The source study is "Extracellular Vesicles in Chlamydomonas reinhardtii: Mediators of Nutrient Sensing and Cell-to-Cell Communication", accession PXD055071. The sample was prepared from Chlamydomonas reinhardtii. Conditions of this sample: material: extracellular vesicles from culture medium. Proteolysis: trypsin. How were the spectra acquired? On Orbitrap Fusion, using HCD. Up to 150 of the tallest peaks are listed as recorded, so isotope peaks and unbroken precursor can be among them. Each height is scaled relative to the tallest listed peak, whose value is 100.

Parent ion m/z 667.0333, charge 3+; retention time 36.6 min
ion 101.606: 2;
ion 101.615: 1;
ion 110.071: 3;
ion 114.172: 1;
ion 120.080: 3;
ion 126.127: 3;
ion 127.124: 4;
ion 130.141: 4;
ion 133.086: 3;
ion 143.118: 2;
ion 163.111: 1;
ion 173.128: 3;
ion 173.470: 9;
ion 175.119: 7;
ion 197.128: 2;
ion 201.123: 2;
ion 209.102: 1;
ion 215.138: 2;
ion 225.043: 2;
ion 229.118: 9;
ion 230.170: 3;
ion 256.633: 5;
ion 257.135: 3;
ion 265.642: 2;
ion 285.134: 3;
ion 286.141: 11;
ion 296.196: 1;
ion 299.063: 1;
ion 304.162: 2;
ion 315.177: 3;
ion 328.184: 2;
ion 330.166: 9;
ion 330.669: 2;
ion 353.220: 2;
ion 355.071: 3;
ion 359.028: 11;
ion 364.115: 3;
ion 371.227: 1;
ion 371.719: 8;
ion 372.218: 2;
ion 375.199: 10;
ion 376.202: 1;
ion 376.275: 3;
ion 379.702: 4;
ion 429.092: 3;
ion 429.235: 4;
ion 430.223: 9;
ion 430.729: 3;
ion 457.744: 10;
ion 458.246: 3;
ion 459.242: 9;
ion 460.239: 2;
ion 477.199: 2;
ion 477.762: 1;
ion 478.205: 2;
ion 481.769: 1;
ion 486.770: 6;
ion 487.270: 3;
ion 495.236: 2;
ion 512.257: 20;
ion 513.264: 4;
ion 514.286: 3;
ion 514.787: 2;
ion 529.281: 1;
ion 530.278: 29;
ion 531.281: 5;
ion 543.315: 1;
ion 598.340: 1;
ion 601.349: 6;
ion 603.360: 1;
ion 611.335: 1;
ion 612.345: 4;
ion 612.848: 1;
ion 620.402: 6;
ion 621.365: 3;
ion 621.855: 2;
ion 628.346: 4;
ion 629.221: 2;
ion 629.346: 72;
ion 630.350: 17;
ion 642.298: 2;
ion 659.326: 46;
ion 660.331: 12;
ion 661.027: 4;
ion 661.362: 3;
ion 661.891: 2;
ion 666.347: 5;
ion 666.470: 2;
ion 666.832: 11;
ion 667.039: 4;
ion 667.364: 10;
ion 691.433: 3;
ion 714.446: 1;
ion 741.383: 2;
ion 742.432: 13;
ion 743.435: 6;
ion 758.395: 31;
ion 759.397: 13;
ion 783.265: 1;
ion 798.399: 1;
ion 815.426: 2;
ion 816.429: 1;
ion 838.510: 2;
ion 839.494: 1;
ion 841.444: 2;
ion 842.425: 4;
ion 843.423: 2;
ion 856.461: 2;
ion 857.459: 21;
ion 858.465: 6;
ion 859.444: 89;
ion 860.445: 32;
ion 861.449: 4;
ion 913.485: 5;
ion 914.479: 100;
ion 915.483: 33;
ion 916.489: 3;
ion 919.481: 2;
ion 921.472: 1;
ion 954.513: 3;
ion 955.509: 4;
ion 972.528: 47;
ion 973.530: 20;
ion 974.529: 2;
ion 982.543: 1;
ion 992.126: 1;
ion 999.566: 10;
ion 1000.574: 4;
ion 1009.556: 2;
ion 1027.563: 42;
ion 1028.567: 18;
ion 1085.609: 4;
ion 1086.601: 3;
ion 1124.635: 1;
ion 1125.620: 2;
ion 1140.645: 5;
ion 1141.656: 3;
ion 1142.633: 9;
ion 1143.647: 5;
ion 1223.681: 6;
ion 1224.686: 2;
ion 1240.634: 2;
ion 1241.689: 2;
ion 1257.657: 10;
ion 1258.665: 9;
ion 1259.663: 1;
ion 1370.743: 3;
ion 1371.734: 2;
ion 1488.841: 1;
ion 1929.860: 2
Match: (+229.16)-NDAVLDGLLTVFHAER - secure, 99%
Chemical formula: C86[13C]4H144N23[15N]O27; Calculated mass: 1998.0737 Da; Cleavages seen: 14 of 15; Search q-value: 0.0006; From protein: Pyruvate kinase (CHLRE_06g280950v5, A0A2K3DPM5); Protein positions: 189-204; Order not fixed by the main ion series: N1-D2
Annotation: 175.12 is y1, 304.16 is y2, 375.20 is y3, 512.26 is y4, 256.63 is y4++, 659.33 is y5, 330.17 is y5++, 758.40 is y6, 379.70 is y6++, 859.44 is y7, 430.22 is y7++, 972.53 is y8, 486.77 is y8++, 1085.61 is y9, 543.32 is y9++, 1142.63 is y10, 1257.66 is y11, 1370.74 is y12, 514.29 is y14+++, 459.24 is b2, 530.28 is b3, 629.35 is b4, 742.43 is b5, 857.46 is b6, 914.48 is b7, 1027.56 is b8, 1140.65 is b9, 1241.69 is b10, 495.24 is y4-NH3, 642.30 is y5-NH3, 954.51 is y8-H2O, 955.51 is y8-NH3, 477.76 is y8-H2O++, 1240.63 is y11-NH3, 611.34 is b4-H2O, 1009.56 is b8-H2O, 1223.68 is b10-H2O, 601.35 is a4, 999.57 is a8, 661.03 is precursor-H2O+++, 173.13 is int. TV-CO, 197.13 is int. LT-H2O, 201.12 is int. TV, 209.10 is int. HA, 215.14 is int. LT, 229.12 is int. LD, 285.13 is int. FH, 286.14 is int. DAV, 328.18 is int. VLD, 110.07 is H immonium, 120.08 is F immonium, 230.17 is intact tag, 126.13 is reporter, 127.12 is reporter, 130.14 is reporter, 257.14 is y4++ M+1, 330.67 is y5++ M+1, 376.20 is y3 M+1, 487.27 is y8++ M+1, 513.26 is y4 M+1, 531.28 is b3 M+1, 630.35 is b4 M+1, 660.33 is y5 M+1, 661.36 is precursor-H2O+++ M+1, 743.44 is b5 M+1, 759.40 is y6 M+1, 858.47 is b6 M+1, 860.45 is y7 M+1, 861.45 is y7 M+2, 915.48 is b7 M+1, 916.49 is b7 M+2, 973.53 is y8 M+1, 974.53 is y8 M+2, 1000.57 is a8 M+1, 1028.57 is b8 M+1, 1141.66 is b9 M+1, 1224.69 is b10-H2O M+1, 1258.67 is y11 M+1, 1259.66 is y11 M+2